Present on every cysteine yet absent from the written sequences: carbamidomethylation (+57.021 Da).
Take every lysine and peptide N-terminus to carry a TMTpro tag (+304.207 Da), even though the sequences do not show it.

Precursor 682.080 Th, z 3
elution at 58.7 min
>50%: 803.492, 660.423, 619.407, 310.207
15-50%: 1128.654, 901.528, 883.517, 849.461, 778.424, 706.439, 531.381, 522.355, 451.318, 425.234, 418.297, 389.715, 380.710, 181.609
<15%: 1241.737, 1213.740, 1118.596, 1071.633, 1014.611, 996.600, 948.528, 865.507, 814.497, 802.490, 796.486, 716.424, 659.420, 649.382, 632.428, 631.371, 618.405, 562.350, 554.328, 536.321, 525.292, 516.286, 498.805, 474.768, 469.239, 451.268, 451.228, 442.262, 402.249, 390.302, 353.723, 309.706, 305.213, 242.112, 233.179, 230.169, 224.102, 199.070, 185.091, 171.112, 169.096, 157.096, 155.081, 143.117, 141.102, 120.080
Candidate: LLEPGSLGGIPSPAK
Probability correct: 99%
Calculated mass: 2043.2225 Da
Matched intensity: 72%
Observed mass: 2043.218 Da
Order not fixed by the main ion series: P4-G5
Peak assignments:
141.102 internal-PA-CO
143.117 internal-LG-CO
155.081 internal-PG
157.096 internal-PS-CO
169.096 internal-PA
171.112 internal-LG
185.091 internal-PS
224.102 internal-PGS-H2O
242.112 internal-PGS
305.213 whole tag
310.207 y3 2+
353.723 y4 2+
390.302 a1
402.249 y5 2+
418.297 b1
451.318 y1
469.239 internal-PGSLGG
522.355 y2
531.381 b2
619.407 y3
632.428 a3
660.423 b3
706.439 y4
796.486 b5-H2O
803.492 y5
814.497 b5
883.517 b6-H2O
901.528 b6
996.600 b7-H2O
1014.611 b7
1071.633 b8
1128.654 b9
1213.740 a10
1241.737 b10

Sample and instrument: Organism of origin: Homo sapiens. Urea lysis, reduction and alkylation, chloroform-methanol precipitation, LysC/trypsin digestion, TMT labelling, basic pH reversed-phase fractionation (96 concatenated to 24, 12 analysed), LC-MS/MS on Orbitrap Eclipse. Experimental condition: material: Merkel cell carcinoma cells. Digestion: trypsin. Mass spectrometer Orbitrap Eclipse, fragmentation HCD.